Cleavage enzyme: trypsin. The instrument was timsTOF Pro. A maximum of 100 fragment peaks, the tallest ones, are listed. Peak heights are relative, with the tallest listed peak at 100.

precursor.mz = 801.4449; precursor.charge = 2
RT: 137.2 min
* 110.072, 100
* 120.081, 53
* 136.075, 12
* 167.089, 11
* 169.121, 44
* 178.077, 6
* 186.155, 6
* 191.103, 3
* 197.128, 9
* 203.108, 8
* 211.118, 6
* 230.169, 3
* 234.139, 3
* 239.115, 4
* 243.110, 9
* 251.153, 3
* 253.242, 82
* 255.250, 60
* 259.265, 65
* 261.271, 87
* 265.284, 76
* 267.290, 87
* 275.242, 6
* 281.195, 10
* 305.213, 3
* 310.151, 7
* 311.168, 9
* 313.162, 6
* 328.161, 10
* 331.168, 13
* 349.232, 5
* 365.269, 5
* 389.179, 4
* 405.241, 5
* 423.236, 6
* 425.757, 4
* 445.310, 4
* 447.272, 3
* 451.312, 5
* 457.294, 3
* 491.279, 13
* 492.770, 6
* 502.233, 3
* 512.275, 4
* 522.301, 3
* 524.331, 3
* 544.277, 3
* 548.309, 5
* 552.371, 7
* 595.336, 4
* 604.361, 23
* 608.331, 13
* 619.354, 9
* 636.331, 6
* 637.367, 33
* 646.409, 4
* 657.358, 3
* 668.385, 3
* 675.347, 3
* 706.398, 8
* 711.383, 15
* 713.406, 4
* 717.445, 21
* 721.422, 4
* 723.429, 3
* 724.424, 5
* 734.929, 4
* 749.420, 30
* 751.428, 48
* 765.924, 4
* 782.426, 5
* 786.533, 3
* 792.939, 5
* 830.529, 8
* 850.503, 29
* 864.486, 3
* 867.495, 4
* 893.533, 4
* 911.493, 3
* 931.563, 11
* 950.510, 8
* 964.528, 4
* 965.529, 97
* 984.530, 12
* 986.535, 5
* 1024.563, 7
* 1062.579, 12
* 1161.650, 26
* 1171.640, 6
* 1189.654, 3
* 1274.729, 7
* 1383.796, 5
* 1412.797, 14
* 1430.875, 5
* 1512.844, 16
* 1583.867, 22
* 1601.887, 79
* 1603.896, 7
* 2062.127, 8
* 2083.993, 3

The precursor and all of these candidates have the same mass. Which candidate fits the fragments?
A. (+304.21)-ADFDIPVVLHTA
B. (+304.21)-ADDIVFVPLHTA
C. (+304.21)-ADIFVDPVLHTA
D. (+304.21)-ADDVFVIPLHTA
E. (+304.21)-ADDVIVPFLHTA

The answer is C.

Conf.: 99%
Matched peaks:
mz,ion
191.103,y2
328.161,y3
637.367,y6
491.279,b2
604.361,b3
751.428,b4
850.503,b5
965.529,b6
1062.579,b7
1161.650,b8
1274.729,b9
706.398,b10++
1512.844,b11
310.151,y3-H2O
423.236,y4-H2O
522.301,y5-H2O
619.354,y6-H2O
792.939,prec-NH3++
1601.887,prec
447.272,PVLH internal
110.072,Imm-H
120.081,Imm-F
305.213,cleaved tag